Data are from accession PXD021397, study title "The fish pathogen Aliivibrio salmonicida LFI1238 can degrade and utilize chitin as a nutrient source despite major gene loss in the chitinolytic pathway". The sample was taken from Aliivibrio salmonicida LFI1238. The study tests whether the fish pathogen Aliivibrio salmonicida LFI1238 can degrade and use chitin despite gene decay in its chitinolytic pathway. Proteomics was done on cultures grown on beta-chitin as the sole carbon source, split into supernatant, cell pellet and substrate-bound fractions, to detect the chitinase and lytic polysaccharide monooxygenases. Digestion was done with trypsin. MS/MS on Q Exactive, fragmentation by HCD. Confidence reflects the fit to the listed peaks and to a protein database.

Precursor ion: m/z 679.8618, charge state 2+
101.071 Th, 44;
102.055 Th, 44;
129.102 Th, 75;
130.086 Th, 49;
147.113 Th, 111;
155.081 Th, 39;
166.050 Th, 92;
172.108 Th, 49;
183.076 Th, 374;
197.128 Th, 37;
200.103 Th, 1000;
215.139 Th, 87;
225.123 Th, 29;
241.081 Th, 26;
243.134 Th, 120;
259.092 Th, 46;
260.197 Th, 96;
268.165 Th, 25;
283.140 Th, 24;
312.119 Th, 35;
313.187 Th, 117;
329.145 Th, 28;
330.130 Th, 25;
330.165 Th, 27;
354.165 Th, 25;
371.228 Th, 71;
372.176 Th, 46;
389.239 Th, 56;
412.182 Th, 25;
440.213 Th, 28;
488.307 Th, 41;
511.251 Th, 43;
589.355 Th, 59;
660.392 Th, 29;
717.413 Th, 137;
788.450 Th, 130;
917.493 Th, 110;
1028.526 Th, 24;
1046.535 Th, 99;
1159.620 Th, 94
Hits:
1) AQLEEAGATVEIK - 99%
Molecular formula: C58H99N15O22; Calculated mass: 1357.7089 Da; Precursor error: +0.1 ppm; Explained intensity: 91%; Cleavages seen: 11 of 12; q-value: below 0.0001; Taxon: Aliivibrio salmonicida; Measured neutral mass: 1357.709 Da
Annotation:
101.071 → Q immonium
102.055 → E immonium
129.102 → y1-H2O
130.086 → y1-NH3
147.113 → y1
172.108 → a2
183.076 → b2-NH3
200.103 → b2
215.139 → int. LE-CO
225.123 → int. LE-H2O
241.081 → int. EE-H2O
243.134 → int. LE
259.092 → int. EE
260.197 → y2
312.119 → int. EEA-H2O
313.187 → b3
329.145 → int. EAGA
330.130 → int. EEA
330.165 → int. TVE
354.165 → int. LEE-H2O
371.228 → y3-H2O
372.176 → int. LEE
389.239 → y3
488.307 → y4
589.355 → y5
660.392 → y6
717.413 → y7
788.450 → y8
917.493 → y9
1028.526 → y10-H2O
1046.535 → y10
1159.620 → y11